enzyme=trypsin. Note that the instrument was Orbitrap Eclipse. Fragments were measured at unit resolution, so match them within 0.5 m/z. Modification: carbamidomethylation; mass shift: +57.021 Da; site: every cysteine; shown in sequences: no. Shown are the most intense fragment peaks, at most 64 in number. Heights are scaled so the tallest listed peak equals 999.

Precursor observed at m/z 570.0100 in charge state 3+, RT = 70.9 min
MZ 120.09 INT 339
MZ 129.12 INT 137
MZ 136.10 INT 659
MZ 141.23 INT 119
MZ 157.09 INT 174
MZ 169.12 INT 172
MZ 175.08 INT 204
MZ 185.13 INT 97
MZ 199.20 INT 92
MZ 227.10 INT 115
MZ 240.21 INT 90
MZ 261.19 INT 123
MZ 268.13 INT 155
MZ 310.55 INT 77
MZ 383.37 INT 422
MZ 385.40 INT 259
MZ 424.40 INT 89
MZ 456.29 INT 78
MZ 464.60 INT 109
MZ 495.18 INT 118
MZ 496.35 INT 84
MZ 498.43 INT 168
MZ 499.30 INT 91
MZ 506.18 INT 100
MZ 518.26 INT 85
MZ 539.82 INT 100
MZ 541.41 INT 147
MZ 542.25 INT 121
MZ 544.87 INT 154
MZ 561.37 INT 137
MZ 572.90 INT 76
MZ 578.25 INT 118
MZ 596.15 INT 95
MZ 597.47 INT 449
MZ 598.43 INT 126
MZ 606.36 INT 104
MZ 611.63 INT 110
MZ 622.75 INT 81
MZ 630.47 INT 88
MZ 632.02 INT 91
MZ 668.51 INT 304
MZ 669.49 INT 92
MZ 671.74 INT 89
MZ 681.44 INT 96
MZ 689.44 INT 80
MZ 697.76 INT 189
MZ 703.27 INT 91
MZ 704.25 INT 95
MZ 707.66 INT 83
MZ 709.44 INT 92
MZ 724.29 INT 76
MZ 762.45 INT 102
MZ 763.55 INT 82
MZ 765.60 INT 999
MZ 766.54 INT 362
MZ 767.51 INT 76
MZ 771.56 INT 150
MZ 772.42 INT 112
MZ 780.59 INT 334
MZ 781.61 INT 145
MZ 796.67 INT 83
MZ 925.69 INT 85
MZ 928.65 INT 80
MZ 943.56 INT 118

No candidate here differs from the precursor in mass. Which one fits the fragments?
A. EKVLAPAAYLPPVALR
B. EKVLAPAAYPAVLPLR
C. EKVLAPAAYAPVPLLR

B = EKVLAPAAYPAVLPLR. How many b and y ions does each candidate match? 11 for A, 15 for B and 13 for C.

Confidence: 99%
Fragment matches: Imm-Y = 136.10 | y1+ = 175.08 | b2-H2O+ = 240.21 | y7++ = 383.37 | y3+ = 385.40 | y4+ = 498.43 | b5+ = 541.41 | y5+ = 597.47 | y5+ isotope = 598.43 | y6+ = 668.51 | y6+ isotope = 669.49 | b7+ = 709.44 | y7+ = 765.60 | y7+ isotope = 766.54 | b8+ = 780.59 | b8+ isotope = 781.61 | y8+ = 928.65 | b9+ = 943.56